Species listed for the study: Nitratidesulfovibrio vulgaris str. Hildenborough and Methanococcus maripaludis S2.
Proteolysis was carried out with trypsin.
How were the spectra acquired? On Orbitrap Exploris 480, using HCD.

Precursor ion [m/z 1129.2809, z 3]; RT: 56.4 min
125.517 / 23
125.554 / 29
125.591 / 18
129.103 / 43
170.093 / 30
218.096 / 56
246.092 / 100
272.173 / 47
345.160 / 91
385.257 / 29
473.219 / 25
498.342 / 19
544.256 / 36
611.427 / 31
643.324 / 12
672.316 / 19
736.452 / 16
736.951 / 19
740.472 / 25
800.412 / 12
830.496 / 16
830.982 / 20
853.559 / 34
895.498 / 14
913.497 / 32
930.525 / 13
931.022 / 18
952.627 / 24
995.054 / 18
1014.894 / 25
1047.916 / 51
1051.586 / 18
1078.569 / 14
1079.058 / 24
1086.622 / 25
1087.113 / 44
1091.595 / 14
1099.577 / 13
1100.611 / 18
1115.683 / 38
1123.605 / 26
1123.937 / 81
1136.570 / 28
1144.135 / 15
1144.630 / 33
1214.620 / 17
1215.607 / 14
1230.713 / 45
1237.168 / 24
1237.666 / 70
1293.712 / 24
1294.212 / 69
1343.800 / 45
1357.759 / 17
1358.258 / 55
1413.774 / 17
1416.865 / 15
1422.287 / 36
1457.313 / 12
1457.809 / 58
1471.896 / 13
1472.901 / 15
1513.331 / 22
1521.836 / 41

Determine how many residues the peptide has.
29 amino acid residues.

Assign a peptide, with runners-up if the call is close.
NMVQAQKLWDALQAEGMKLDYVIEILLPR (99%)

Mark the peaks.
272.173 y2
385.257 y3
498.342 y4
611.427 y5
740.472 y6
853.559 y7
952.627 y8
1115.683 y9
1230.713 y10
1343.800 y11
1471.896 y12
736.452 y12^2+
930.525 y16^2+
1086.622 y19^2+
1144.135 y20^2+
1237.168 y21^2+
1293.712 y22^2+
1357.759 y23^2+
1457.313 y25^2+
246.092 b2
345.160 b3
473.219 b4
544.256 b5
672.316 b6
800.412 b7
913.497 b8
1099.577 b9
643.324 b11^2+
218.096 a2
1123.605 precursor-NH3^3+
736.951 y12^2+ 13C
931.022 y16^2+ 13C
1123.937 precursor-NH3^3+ 13C
1144.630 y20^2+ 13C
1294.212 y22^2+ 13C
1472.901 y12 13C

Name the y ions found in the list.
y2, y3, y4, y5, y6, y7, y8, y9, y10, y11, y12, y16, y19, y20, y21, y22, y23 and y25.

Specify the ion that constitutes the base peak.
The signal at m/z 246.092 is annotated b2: the first 2 residues (NM), charge 1+.

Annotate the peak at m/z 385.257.
m/z 385.257 corresponds to y3, i.e. the last 3 residues (LPR), charge 1+.